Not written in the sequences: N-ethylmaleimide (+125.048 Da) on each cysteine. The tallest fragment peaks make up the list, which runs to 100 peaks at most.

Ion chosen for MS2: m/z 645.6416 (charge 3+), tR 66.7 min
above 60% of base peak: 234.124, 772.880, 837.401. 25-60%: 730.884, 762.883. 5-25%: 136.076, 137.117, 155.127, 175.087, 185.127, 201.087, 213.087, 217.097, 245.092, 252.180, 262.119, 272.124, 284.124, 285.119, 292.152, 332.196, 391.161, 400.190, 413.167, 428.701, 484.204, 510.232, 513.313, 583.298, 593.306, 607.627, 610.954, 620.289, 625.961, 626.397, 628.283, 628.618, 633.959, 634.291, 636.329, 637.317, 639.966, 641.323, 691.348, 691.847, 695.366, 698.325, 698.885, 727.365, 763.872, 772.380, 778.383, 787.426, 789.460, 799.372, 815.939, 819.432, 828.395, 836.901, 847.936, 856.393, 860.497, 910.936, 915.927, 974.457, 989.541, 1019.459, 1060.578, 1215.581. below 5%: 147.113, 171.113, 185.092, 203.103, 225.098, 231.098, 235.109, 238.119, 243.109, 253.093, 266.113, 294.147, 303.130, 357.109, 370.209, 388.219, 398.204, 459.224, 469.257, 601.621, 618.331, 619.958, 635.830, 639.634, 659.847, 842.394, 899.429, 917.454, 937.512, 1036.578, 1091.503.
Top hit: NFEYR(+10)PVYGTDNHFR(+10)
Reliability: 99%
Modified residues: a heavy SILAC label on R5 and a heavy SILAC label on R15 | Formula: C75[13C]12H119N17[15N]8O25 | Theoretical neutral mass: 1933.8974 Da | Error: +2.9 ppm | Backbone bonds with an ion: 13 of 14 | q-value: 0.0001 | From protein: N-acetylgalactosaminyltransferase 7 (Pgant7, Q8MV48) | Protein positions: 271-285 | Protein's organism: Drosophila melanogaster | Residues the ladder does not order: P6-V7
Annotated peaks: 185.127 -> y1, 332.196 -> y2, 469.257 -> y3, 583.298 -> y4, 292.152 -> y4 2+, 698.325 -> y5, 799.372 -> y6, 400.190 -> y6 2+, 856.393 -> y7, 428.701 -> y7 2+, 1019.459 -> y8, 510.232 -> y8 2+, 1215.581 -> y10, 691.348 -> y11 2+, 772.880 -> y12 2+, 837.401 -> y13 2+, 910.936 -> y14 2+, 607.627 -> y14 3+, 262.119 -> b2, 391.161 -> b3, 763.872 -> y12-H2O 2+, 828.395 -> y13-H2O 2+, 245.092 -> b2-NH3, 899.429 -> b7-NH3, 234.124 -> a2, 639.634 -> precursor-H2O 3+, 639.966 -> precursor-NH3 3+, 459.224 -> internal EYR(+10), 136.076 -> immonium Y, 691.847 -> y11 2+ isotope

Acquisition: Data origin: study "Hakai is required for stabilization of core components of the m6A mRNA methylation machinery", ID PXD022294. The origin of the sample is Drosophila melanogaster. The digest was prepared with trypsin. Instrument: Q Exactive Plus (fragmentation by HCD).